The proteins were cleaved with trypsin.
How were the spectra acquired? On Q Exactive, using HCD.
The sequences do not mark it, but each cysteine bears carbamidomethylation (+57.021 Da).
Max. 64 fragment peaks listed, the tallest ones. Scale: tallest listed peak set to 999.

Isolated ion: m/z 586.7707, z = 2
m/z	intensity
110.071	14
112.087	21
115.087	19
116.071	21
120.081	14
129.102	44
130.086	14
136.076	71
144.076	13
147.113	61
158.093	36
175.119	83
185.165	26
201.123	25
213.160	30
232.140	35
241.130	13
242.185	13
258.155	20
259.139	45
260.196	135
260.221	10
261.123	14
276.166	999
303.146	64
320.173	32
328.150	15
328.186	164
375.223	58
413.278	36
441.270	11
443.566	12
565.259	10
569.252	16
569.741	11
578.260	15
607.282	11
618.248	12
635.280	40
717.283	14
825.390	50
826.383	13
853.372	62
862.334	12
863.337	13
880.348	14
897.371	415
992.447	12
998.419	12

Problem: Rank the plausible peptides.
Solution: YRGEEFDTR, probability 99%

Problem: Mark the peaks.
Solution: {"112.087": "immonium R-NH3", "120.081": "immonium F", "136.076": "immonium Y", "158.093": "y(1)-NH3", "175.119": "y(1)", "258.155": "y(2)-H2O", "259.139": "y(2)-NH3", "261.123": "y(4)-NH3²⁺", "276.166": "y(2)", "303.146": "b(2)-NH3", "320.173": "b(2)", "578.260": "p-NH3²⁺", "607.282": "a(5)", "618.248": "b(5)-NH3", "635.280": "b(5)", "853.372": "y(7)", "880.348": "b(7)-NH3", "897.371": "b(7)", "992.447": "y(8)-NH3", "998.419": "b(8)"}

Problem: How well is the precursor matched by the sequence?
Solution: Theoretical m/z 586.7702; mass error +0.9 ppm.

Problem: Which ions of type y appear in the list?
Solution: y1, y2 and y7.